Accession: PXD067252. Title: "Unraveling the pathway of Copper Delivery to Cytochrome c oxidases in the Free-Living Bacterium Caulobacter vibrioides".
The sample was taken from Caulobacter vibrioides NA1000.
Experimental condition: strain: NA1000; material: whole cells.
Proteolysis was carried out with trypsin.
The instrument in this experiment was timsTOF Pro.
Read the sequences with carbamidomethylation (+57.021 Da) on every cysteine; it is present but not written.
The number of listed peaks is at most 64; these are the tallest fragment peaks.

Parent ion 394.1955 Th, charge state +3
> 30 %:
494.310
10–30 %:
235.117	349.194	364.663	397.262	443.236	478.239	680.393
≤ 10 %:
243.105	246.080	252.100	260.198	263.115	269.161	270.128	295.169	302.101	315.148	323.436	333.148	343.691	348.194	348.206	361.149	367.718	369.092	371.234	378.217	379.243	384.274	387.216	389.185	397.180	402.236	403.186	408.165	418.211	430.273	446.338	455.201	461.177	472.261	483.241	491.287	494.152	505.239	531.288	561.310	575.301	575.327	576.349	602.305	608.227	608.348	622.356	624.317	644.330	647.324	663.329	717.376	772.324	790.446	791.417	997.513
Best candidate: GEDAQWPHLK
Match confidence: 0.99
Mods: none
Molecular formula: C53H77N15O16
Calculated monoisotopic mass: 1179.5673 Da
Share of listed intensity explained: 30%
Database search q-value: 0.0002
Protein match: Mitochondrial-type Fe-S cluster assembly protein NFU (CCNA_00060, A0A0H3C5V1)
Position in protein: 66-75
Species: Caulobacter vibrioides
Observed mass: 1179.565 Da
Fragment annotation: {"260.198": "y2", "302.101": "b3", "348.206": "int(PHL)", "397.262": "y3", "483.241": "int(AQWP)", "494.310": "y4", "680.393": "y5", "791.417": "y6-NH3"}